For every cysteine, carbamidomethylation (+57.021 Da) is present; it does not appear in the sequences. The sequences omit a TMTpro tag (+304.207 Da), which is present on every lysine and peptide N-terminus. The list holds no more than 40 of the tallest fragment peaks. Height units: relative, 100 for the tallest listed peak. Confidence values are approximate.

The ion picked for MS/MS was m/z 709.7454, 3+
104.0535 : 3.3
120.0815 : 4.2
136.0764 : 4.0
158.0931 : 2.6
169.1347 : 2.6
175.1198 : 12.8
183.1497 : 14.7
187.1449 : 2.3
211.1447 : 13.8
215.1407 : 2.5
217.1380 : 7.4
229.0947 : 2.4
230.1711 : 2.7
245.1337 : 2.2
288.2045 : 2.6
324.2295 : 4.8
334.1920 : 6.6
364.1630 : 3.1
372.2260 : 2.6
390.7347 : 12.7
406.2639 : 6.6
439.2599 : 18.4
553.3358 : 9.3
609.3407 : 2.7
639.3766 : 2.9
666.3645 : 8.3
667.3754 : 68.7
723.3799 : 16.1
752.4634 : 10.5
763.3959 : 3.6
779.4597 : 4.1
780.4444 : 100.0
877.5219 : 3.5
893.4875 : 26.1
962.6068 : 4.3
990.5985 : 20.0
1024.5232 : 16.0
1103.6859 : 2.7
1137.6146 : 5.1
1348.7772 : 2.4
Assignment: TFNLPLLMLGGGGYTIR
ID confidence: probable, 90%
Monoisotopic mass: 2126.1883 Da
Matched intensity: 62%
Protein match: Histone deacetylase 2 (Hdac2, P70288)
Position in protein: 291-307
Measured neutral mass: 2126.214 Da
Peak assignments: b(3) 667.3754 | y(9) 893.4875 | b(6) 990.5985 | y(7) 723.3799 | y(10) 1024.5232 | internal LP-28 183.1497 | internal LP 211.1447 | y(1) 175.1198 | b(2) 553.3358 | y(6) 666.3645 | internal LM-28 217.1380 | b(1) 406.2639 | y(11) 1137.6146 | internal LPL 324.2295 | a(6) 962.6068 | immonium F 120.0815 | immonium Y 136.0764 | b(5) 877.5219 | immonium M 104.0535 | a(3) 639.3766 | y(5) 609.3407 | b(7) 1103.6859 | y(1)-17 158.0931 | y(2) 288.2045 | y(3)-17 372.2260 | internal TI 215.1407 | internal GGGG 229.0947 | internal TI-28 187.1449 | internal LM 245.1337

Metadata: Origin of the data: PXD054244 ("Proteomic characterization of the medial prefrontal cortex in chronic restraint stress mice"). The sample was obtained from Mus musculus. The peptides come from proteins digested with trypsin. Instrument used: Orbitrap Fusion Lumos.